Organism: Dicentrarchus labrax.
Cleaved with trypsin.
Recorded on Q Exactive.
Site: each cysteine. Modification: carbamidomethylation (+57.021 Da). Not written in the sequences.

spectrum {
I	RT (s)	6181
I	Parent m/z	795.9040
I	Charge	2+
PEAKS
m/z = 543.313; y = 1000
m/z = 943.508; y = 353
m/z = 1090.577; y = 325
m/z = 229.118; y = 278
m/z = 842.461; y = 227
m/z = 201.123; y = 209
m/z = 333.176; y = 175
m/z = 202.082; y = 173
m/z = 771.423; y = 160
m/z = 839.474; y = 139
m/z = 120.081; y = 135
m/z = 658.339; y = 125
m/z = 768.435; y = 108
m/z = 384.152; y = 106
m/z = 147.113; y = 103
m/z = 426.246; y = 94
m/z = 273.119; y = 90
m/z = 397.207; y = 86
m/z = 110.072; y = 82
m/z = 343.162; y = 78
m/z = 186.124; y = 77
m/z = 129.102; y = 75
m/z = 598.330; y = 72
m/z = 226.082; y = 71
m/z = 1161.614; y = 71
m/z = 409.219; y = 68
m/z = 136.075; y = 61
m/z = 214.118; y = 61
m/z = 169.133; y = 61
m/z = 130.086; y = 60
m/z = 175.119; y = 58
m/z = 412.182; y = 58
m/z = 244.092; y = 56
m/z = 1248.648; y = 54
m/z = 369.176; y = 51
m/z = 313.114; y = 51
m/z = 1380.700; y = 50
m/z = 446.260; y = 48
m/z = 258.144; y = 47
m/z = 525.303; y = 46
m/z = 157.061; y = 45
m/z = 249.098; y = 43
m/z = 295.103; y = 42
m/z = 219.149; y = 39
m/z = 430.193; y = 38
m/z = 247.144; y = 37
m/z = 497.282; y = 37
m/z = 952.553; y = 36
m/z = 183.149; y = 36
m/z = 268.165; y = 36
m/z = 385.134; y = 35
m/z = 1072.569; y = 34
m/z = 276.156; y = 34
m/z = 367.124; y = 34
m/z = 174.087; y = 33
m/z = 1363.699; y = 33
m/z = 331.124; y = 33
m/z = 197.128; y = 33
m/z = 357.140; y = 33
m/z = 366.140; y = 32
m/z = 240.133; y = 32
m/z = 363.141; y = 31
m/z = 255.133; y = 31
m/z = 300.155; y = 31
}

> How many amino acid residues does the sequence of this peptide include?
15 residues long.

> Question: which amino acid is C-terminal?
Lysine, K.

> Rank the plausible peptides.
* VENSAFTALDPLGEK, confident

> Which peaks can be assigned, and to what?
147.113,y1
276.156,y2
333.176,y3
446.260,y4
543.313,y5
658.339,y6
771.423,y7
842.461,y8
943.508,y9
1090.577,y10
1161.614,y11
1248.648,y12
229.118,b2
343.162,b3
430.193,b4
129.102,y1-H2O
130.086,y1-NH3
258.144,y2-H2O
525.303,y5-H2O
1072.569,y10-H2O
412.182,b4-H2O
201.123,a2
174.087,int. NS-CO
202.082,int. NS
226.082,int. EN-H2O
244.092,int. EN
268.165,int. PLG
273.119,int. NSA
300.155,int. ALD
313.114,int. ENS-H2O
331.124,int. ENS
397.207,int. ALDP
120.081,imm(F)

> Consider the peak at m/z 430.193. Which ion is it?
The ion observed at m/z 430.193 is b4. It represents the first 4 residues (VENS), charge 1+.